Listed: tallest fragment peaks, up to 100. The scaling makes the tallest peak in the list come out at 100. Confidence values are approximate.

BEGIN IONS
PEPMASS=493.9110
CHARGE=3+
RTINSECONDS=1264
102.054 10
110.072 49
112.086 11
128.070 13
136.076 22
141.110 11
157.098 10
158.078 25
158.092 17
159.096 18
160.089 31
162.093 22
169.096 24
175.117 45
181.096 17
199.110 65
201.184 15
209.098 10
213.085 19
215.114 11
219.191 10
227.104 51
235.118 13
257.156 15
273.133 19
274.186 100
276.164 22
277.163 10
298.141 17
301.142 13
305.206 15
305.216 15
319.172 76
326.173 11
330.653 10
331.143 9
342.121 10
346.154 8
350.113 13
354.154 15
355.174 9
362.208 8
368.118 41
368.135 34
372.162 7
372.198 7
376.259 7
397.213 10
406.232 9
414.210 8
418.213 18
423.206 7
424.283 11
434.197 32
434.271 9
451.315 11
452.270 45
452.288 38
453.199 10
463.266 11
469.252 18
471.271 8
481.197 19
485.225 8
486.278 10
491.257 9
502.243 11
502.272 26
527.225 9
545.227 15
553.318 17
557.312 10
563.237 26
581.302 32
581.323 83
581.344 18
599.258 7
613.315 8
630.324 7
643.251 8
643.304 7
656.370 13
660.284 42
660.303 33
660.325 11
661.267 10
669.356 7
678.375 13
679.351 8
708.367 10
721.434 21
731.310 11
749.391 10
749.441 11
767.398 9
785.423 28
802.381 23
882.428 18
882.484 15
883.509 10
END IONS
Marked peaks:
y1+: 175.117
y3+: 319.172
y3++: 160.089
y4+: 434.197
y5+: 563.237
y6+: 660.303
y6++: 330.653
y8+: 802.381
b1+: 452.288
b2+: 581.323
b3+: 678.375
y1-NH3+: 158.092
y2-NH3+: 215.114
y5-H2O+: 545.227
a1+: 424.283
int. EPA: 298.141
immonium E: 102.054
immonium R-NH3: 112.086
Candidate: (+304.21)-FEPAAPEDSGR
ID confidence: high
Not ruled out: n/a
Modified residues: an iTRAQ 8-plex tag on the N-terminus
Formula: C57[13C]7H98N17[15N]O22
Theoretical neutral mass: 1478.7308 Da
Share of listed intensity explained: 26%
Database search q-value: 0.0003
Protein's organism: Felis catus
Measured neutral mass: 1478.711 Da

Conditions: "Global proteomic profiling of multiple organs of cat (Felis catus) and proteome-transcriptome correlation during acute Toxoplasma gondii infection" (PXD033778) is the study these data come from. The sample material stems from Felis catus. Protein digestion was performed with trypsin. Analysis was carried out on TripleTOF 5600.